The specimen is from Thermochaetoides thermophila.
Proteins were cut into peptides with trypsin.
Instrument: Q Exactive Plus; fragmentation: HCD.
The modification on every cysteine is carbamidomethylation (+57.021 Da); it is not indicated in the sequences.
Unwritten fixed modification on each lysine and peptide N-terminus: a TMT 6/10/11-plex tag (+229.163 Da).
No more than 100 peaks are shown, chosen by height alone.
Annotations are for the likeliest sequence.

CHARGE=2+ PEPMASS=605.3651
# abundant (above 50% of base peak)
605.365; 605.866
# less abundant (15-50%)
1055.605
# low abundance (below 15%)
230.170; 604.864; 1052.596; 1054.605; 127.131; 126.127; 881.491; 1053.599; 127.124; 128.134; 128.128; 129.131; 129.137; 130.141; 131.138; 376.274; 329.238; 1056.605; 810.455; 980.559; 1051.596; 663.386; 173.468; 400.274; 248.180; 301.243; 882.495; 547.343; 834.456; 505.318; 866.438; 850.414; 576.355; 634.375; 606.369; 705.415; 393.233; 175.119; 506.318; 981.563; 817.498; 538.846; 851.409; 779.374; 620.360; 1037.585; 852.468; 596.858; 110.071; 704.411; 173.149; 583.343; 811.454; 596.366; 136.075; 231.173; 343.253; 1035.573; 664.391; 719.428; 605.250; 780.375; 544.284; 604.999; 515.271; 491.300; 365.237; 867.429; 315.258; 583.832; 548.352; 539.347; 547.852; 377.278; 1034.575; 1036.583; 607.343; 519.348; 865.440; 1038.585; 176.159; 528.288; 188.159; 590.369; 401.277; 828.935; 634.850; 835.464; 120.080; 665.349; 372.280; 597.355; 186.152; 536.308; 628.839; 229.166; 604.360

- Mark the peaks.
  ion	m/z
immonium F	120.080
tag reporter	126.127
tag reporter	127.124
tag reporter	127.131
tag reporter	128.128
tag reporter	128.134
tag reporter	129.131
tag reporter	129.137
tag reporter	130.141
tag reporter	131.138
tag ion	230.170
tag ion isotope	231.173
a1	301.243
b1	329.238
a2	372.280
y1	376.274
y1 isotope	377.278
b2	400.274
b2 isotope	401.277
y2	505.318
y2 isotope	506.318
a3	519.348
b3	547.343
y3	576.355
precursor 2+	605.365
precursor 2+ isotope	605.866
precursor 2+ 2nd isotope	606.369
b4	634.375
y4	663.386
y4 isotope	664.391
b5	705.415
y5	810.455
y5 isotope	811.454
b6	834.456
b6 isotope	835.464
y6	881.491
y6 isotope	882.495

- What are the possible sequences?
  #1 VAFSAEK | 99%